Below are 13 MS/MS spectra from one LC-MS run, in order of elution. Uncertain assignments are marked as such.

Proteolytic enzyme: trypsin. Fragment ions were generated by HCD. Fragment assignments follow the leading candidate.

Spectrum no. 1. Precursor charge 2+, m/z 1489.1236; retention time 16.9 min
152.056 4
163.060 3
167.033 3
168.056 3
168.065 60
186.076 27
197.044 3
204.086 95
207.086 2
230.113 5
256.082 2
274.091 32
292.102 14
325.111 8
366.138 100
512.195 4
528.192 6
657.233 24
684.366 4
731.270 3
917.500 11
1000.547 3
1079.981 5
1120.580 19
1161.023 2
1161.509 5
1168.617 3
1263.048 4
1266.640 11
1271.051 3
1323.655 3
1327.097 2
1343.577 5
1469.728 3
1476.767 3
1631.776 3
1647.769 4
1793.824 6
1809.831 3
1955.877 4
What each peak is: 168.065: HexNAc-2H2O oxonium, 186.076: HexNAc-H2O oxonium, 204.086: HexNAc oxonium, 230.113: b2, 274.091: NeuAc-H2O oxonium, 292.102: NeuAc oxonium, 366.138: HexHexNAc oxonium, 512.195: HexHexNAcFuc oxonium, 528.192: Hex2HexNAc oxonium, 657.233: HexHexNAcNeuAc oxonium, 684.366: b6, 917.500: Y0, 1120.580: Y1, 1266.640: Y1+Fuc, 1323.655: Y2, 1469.728: Y2+Fuc, 1647.769: Y4, 1809.831: Y5
Candidate: TQIQN[Glycan:HexNAc4Hex5Fuc1NeuAc1]VSK, probability 90%
Mods: an N-glycan of composition HexNAc4Hex5Fuc1NeuAc1 on N5 | Share of listed intensity explained: 84%

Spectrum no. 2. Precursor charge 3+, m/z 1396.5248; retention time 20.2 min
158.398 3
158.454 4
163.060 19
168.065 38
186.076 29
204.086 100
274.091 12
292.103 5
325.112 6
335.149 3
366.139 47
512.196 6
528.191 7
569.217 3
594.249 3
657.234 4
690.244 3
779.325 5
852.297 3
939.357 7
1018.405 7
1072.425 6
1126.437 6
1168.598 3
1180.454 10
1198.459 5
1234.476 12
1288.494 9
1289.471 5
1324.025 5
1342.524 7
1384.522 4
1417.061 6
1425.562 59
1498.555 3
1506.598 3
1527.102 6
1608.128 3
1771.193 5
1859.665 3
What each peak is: 168.065: HexNAc-2H2O oxonium, 186.076: HexNAc-H2O oxonium, 204.086: HexNAc oxonium, 335.149: y2, 366.139: HexHexNAc oxonium, 528.191: Hex2HexNAc oxonium, 594.249: y4, 779.325: y6, 939.357: y7, 1018.405: b9-NH3, 1072.425: Y3^3, 1126.437: Y4^3, 1180.454: Y5^3, 1198.459: y9, 1324.025: Y0^2, 1384.522: y11, 1425.562: Y1^2, 1498.555: y12, 1527.102: Y2^2, 1608.128: Y3^2, 1859.665: y15
Candidate: KENSSEIC[Carbamidomethyl]SNNGEC[Carbamidomethyl]VC[Carbamidomethyl]GQC[Carbamidomethyl]VC[Carbamidomethyl]R, glycosylated (about 1541 Da of glycan, composition uncertain), probability 90%

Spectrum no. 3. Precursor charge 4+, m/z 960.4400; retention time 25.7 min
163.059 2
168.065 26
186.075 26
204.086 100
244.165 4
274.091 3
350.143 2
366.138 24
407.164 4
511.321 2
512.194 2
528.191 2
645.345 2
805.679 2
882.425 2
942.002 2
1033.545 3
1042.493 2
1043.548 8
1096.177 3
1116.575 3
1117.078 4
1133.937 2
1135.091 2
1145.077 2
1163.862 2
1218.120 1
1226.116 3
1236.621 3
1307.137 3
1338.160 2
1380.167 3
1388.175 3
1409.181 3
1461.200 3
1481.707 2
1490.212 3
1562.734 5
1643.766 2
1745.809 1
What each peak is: -
Candidate: unidentified

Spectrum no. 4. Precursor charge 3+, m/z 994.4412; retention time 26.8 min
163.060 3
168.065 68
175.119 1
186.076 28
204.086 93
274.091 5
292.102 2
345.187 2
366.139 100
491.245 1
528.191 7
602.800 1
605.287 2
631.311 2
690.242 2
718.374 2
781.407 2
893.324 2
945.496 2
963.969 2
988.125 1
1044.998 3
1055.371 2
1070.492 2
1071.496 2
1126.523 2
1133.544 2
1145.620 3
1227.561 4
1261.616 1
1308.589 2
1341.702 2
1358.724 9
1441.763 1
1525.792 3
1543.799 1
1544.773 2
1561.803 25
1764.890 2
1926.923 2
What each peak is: 168.065: HexNAc-2H2O oxonium, 186.076: HexNAc-H2O oxonium, 204.086: HexNAc oxonium, 366.139: HexHexNAc oxonium, 491.245: y4, 528.191: Hex2HexNAc oxonium, 605.287: y5, 718.374: y6, 781.407: Y1^2, 945.496: y8, 963.969: Y3^2, 1044.998: Y4^2, 1145.620: y10, 1358.724: Y0, 1561.803: Y1, 1764.890: Y2, 1926.923: Y3
Candidate: NVTVNILNDQTK with an N-glycan of about 1623 Da, composition not settled, probability 90%

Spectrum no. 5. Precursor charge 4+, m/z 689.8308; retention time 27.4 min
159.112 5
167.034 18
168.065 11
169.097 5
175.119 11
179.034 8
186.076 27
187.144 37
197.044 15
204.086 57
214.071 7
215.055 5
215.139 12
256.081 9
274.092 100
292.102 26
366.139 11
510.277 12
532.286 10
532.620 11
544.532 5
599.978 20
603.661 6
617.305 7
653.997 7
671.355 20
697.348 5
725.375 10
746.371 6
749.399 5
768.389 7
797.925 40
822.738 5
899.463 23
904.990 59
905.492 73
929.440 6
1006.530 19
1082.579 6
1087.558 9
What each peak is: -
Candidate: none found

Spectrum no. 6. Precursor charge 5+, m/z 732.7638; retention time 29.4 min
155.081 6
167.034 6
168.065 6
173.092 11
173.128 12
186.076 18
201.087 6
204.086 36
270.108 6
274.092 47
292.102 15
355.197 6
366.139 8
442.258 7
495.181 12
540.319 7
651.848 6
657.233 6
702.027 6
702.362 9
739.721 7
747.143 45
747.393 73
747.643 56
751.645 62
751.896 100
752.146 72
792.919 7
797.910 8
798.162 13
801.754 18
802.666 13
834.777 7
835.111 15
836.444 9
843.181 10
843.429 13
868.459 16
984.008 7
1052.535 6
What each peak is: -
Candidate: no reliable match

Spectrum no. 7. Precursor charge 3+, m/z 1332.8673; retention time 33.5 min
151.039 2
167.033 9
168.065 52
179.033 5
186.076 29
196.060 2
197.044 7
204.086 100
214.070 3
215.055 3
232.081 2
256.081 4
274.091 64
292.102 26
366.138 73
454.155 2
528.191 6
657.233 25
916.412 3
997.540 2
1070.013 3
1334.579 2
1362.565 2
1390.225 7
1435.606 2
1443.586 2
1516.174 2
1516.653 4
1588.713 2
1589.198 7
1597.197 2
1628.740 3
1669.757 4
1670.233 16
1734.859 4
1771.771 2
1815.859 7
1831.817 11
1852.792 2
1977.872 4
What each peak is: -
Candidate: no confident match

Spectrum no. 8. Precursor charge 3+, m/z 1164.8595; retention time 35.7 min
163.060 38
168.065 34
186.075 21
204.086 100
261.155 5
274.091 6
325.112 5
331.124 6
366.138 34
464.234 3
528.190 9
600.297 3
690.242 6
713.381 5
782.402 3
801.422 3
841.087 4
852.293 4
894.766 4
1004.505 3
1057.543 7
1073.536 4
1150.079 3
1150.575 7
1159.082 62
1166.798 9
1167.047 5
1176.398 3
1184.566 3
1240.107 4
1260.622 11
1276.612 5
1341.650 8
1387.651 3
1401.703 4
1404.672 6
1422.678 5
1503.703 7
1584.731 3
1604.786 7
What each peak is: 168.065: HexNAc-2H2O oxonium, 186.075: HexNAc-H2O oxonium, 204.086: HexNAc oxonium, 261.155: y2, 331.124: int. TND, 366.138: HexHexNAc oxonium, 528.190: Hex2HexNAc oxonium, 600.297: b6, 713.381: b7, 782.402: b8-H2O, 801.422: y7, 894.766: Y3^3, 1057.543: Y0^2, 1073.536: y10, 1159.082: Y1^2, 1184.566: y11-NH3, 1260.622: Y2^2, 1341.650: Y3^2, 1401.703: y13, 1422.678: Y4^2, 1503.703: Y5^2
Candidate: GVTNDLLSIQGNTGPSWINK with an N-glycan of about 1378 Da, composition not settled, probability 90%

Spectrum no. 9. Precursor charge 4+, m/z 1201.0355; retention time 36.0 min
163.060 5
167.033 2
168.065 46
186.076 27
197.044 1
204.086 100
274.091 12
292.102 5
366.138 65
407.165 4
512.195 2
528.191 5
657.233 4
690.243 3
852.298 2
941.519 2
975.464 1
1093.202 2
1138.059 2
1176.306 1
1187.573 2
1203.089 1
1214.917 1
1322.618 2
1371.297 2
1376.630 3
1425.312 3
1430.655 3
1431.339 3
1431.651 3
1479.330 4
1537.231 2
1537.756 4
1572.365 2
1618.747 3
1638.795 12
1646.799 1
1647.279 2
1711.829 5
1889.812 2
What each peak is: -
Candidate: unidentified

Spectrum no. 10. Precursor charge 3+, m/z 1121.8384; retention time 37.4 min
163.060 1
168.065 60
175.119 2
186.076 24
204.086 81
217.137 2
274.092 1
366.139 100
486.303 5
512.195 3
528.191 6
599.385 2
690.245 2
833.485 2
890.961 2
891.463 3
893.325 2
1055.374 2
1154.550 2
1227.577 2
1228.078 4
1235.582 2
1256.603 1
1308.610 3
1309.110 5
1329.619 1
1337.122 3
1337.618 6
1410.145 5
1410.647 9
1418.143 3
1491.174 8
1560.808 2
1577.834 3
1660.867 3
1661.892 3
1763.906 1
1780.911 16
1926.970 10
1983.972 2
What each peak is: 168.065: HexNAc-2H2O oxonium, 175.119: y1, 186.076: HexNAc-H2O oxonium, 204.086: HexNAc oxonium, 217.137: a2, 366.139: HexHexNAc oxonium, 486.303: y4, 528.191: Hex2HexNAc oxonium, 599.385: y5, 833.485: y7, 890.961: Y1^2, 891.463: Y1^2+i, 1154.550: Y4^2, 1235.582: Y5^2, 1577.834: Y0, 1780.911: Y1, 1983.972: Y2
Candidate: MIENGSLSFLPTLR with an N-glycan of about 1785 Da, composition not settled, taking the precursor as the M+1 isotope peak, probability 90%

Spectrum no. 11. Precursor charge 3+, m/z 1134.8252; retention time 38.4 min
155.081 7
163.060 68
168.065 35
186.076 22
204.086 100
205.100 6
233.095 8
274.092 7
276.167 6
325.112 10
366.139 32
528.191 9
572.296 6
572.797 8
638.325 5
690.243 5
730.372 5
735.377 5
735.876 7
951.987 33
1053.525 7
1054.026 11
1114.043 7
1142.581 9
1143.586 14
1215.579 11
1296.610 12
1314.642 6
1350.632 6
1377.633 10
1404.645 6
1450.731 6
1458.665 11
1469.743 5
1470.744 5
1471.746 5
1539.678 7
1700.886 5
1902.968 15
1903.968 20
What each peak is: -
Candidate: not identified

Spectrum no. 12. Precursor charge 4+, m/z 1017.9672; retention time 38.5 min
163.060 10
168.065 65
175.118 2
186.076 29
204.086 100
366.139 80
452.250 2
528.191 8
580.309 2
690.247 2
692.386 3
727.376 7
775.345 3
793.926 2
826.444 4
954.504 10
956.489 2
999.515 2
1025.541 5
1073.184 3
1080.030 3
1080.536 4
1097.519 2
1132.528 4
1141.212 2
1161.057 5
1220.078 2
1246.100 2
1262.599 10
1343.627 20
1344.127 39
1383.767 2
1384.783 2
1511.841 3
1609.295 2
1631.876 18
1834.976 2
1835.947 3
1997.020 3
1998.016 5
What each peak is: -
Candidate: unidentified

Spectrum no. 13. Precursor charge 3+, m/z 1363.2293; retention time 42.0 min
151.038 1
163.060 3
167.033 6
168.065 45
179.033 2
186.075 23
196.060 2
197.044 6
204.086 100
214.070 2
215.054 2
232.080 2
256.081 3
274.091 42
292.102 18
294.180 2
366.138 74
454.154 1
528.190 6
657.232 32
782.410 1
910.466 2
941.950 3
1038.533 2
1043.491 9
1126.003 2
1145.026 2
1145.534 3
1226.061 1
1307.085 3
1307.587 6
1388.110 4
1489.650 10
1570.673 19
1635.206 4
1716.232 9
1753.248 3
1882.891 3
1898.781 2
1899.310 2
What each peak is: 168.065: HexNAc-2H2O oxonium, 186.075: HexNAc-H2O oxonium, 204.086: HexNAc oxonium, 274.091: NeuAc-H2O oxonium, 292.102: NeuAc oxonium, 294.180: y2, 366.138: HexHexNAc oxonium, 528.190: Hex2HexNAc oxonium, 657.232: HexHexNAcNeuAc oxonium, 782.410: y6, 910.466: y7, 941.950: Y0^2, 1038.533: y8, 1043.491: Y1^2, 1145.026: Y2^2, 1145.534: Y2^2+i, 1226.061: Y3^2, 1307.085: Y4^2, 1307.587: Y4^2+i, 1388.110: Y5^2, 1882.891: Y0
Candidate: LGAC[Carbamidomethyl]N[Glycan:HexNAc4Hex5NeuAc2]DTLQQLM[Oxidation]EVFK, probability 90%
Mods: carbamidomethylation on C4, an N-glycan of composition HexNAc4Hex5NeuAc2 on N5 and oxidation on M12 | Share of listed intensity explained: 83%